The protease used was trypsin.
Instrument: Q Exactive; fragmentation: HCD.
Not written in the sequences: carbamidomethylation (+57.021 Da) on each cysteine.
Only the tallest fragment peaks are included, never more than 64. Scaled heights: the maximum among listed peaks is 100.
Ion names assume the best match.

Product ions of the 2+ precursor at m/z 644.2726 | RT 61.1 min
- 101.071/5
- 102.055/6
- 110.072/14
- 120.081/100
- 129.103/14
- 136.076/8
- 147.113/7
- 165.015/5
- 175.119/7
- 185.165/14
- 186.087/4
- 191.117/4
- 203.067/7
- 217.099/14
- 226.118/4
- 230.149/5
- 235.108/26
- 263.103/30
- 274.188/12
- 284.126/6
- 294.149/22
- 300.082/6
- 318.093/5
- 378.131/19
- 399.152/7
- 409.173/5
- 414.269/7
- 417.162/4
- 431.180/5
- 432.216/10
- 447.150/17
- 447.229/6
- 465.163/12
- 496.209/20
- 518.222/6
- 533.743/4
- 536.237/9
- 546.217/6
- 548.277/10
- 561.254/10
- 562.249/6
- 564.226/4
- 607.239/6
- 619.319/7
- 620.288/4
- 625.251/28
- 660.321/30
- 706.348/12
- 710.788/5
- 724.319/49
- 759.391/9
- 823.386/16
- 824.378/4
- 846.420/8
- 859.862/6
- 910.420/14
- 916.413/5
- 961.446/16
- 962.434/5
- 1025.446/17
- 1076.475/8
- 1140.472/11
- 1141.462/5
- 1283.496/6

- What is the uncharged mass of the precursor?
  1286.531 Da, obtained as 2 × (m/z − 1.00728).

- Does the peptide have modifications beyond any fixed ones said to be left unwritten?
  Yes. Reportable: deamidation on Q7 and oxidation on M10.

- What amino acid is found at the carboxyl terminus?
  Residue: lysine (K).

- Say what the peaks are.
  147.11 -> y1 | 294.15 -> y2 | 409.17 -> y3 | 496.21 -> y4 | 625.25 -> y5 | 724.32 -> y6 | 823.39 -> y7 | 910.42 -> y8 | 1025.45 -> y9 | 1140.47 -> y10 | 263.10 -> b2 | 378.13 -> b3 | 465.16 -> b4 | 564.23 -> b5 | 129.10 -> y1-H2O | 230.15 -> y2-CH4SO | 561.25 -> y5-CH4SO | 607.24 -> y5-H2O | 660.32 -> y6-CH4SO | 759.39 -> y7-CH4SO | 846.42 -> y8-CH4SO | 961.45 -> y9-CH4SO | 1076.48 -> y10-CH4SO | 447.15 -> b4-H2O | 546.22 -> b5-H2O | 235.11 -> a2 | 536.24 -> a5 | 203.07 -> int(DS) | 300.08 -> int(DDS-H2O) | 318.09 -> int(DDS) | 417.16 -> int(DDSV) | 431.18 -> int(VQ(+0.98)SD) | 120.08 -> F immonium

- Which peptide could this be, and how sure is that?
  1) FDDSVVQ(+0.98)SDM(+15.99)K, probability 0.99

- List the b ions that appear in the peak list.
  b2, b3, b4 and b5.